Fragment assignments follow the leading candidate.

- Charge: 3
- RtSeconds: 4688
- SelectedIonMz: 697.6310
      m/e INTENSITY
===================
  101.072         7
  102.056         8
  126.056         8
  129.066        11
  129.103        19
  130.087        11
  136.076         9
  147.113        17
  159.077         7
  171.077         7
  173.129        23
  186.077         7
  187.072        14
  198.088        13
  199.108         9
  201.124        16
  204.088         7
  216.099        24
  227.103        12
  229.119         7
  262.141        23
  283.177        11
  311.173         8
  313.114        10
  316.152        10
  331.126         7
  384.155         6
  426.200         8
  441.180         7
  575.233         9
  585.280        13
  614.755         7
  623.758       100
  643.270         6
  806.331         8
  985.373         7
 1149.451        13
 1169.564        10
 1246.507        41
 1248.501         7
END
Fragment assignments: 147.11 = y1 +K | 262.14 = y2 +D | 643.27 = y5 +HED | 806.33 = y6 +Y | 1149.45 = y9 +PMD | 575.23 = y9++ | 1246.51 = y10 +P | 623.76 = y10++ | 129.07 = b2 +GA | 216.10 = b3 +S | 129.10 = y1-H2O | 130.09 = y1-NH3 | 614.76 = y10-H2O++ | 198.09 = b3-H2O | 311.17 = b4-H2O | 426.20 = b5-H2O | 101.07 = a2 | 159.08 = internal-AS | 173.13 = internal-SL-CO | 187.07 = internal-DA | 199.11 = internal-EP-CO | 201.12 = internal-SL | 227.10 = internal-EP | 229.12 = internal-LD | 316.15 = internal-SLD | 331.13 = internal-DAGS | 441.18 = internal-PPMD | 102.06 = Imm-E | 136.08 = Imm-Y
Call: GASLDAGSGEPPMDYHEDDK
Est. probability: 90%
Close rivals: none in contention
Modified residues: none
Chemical formula: C86H127N23O36S
Intensity explained: 83%
Bond coverage: 8 of 19
Source protein: Anoctamin-1 (ANO1, Q5XXA6)
Protein positions: 105-124
Species: Homo sapiens
Neutral mass: 2089.871 Da
Order taken from the database: G1-A2, L4-E10, P12-D14, H16-D18

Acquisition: Sample: Homo sapiens. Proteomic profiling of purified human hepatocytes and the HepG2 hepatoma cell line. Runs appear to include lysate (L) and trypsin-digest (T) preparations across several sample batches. Conditions of this sample: method: Q Exactive, LC-MS/MS. Proteins were subjected to digestion with trypsin. Ions fragmented via HCD.